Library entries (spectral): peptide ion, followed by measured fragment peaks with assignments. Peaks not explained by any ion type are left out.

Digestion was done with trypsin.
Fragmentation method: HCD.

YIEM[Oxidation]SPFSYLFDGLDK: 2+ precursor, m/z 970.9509
136.075: 100 imm(Y)
147.112: 14 y1
167.081: 9 int. SP-H2O
185.091: 8 int. SP
215.138: 11 int. IE-CO
217.133: 18 int. PF-CO
229.119: 8 int. LD
233.164: 7 int. LF-CO
235.074: 7 int. M[Oxidation]S
243.132: 13 int. IE
244.132: 7 y2-H2O
245.128: 11 int. PF
249.159: 72 a2
251.102: 13 int. SY
259.074: 21 int. EM[Oxidation]-H2O
261.158: 10 int. LF
262.139: 18 y2
277.086: 9 int. EM[Oxidation]
277.154: 36 b2
314.149: 17 int. SPF-H2O
320.125: 6 int. FDG
332.161: 10 int. SPF
346.106: 13 int. EM[Oxidation]S-H2O
364.119: 9 int. EM[Oxidation]S
406.196: 17 b3
432.246: 25 y4
477.205: 7 int. IEM[Oxidation]S
547.274: 17 y5
694.344: 21 y6
807.425: 12 y7
1057.527: 15 y9
1301.646: 12 y11
ID confidence: secure

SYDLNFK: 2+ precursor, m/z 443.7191
84.081: 30 imm(K-NH3)
86.097: 85 imm(L/I)
87.056: 29 imm(N)
88.040: 7 imm(D)
101.108: 2 imm(K)
120.081: 26 imm(F)
129.102: 29 y1-H2O
130.086: 11 y1-NH3
136.076: 71 imm(Y)
147.113: 21 y1
201.123: 19 int. DL-CO
223.107: 100 a2
228.134: 7 int. LN
229.118: 15 int. DL
234.123: 10 int. NF-CO
251.102: 9 b2
262.118: 2 int. NF
279.097: 5 int. YD
294.181: 18 y2
343.161: 10 int. DLN
391.196: 6 y3-NH3
408.224: 8 y3
521.309: 4 y4
636.334: 9 y5
ID confidence: secure